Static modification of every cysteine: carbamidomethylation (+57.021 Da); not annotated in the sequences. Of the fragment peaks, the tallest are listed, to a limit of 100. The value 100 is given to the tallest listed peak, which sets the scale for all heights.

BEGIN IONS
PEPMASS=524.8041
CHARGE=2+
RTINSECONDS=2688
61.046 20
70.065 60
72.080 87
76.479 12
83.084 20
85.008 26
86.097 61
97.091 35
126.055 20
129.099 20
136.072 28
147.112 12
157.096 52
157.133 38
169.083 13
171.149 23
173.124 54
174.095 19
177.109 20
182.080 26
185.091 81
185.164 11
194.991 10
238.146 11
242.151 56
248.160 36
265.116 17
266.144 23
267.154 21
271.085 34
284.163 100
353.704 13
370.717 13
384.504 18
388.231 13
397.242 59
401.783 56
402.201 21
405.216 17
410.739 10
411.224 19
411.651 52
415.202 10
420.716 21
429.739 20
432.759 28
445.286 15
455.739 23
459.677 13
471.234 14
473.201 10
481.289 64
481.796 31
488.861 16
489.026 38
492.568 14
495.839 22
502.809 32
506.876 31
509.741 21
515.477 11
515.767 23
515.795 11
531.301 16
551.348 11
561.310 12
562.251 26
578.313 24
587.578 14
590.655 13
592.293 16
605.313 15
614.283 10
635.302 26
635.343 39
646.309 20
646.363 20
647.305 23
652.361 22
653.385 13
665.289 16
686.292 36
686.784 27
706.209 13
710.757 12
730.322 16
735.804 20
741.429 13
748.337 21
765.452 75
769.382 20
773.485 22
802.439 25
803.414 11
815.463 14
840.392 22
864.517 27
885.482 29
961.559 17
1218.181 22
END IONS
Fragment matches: P immonium = 70.065 | V immonium = 72.080 | L/I immonium = 86.097 | y1 = 147.112 | a2 = 157.096 | b2 = 185.091 | y2 = 248.160 | b3 = 284.163 | b4 = 397.242 | y3 = 411.224 | y7^2 = 432.759 | y8^2 = 481.289 | p-H2O^2 = 515.795 | y5-NH3 = 635.343 | y5 = 652.361 | y6 = 765.452 | y7 = 864.517 | b8-NH3 = 885.482 | y8 = 961.559
Peptide matches:
1. SPVLQIYTK 0.99
Mods: none | Calculated mass: 1047.5964 Da | Error: -2.7 ppm | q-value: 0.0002 | Neutral mass: 1047.594 Da

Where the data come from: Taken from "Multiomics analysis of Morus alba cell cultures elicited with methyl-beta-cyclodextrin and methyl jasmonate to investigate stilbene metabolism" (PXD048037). Material from Morus alba was analysed. Protein cleavage by trypsin. Acquired on 6550 iFunnel Q-TOF LC/MS with CID.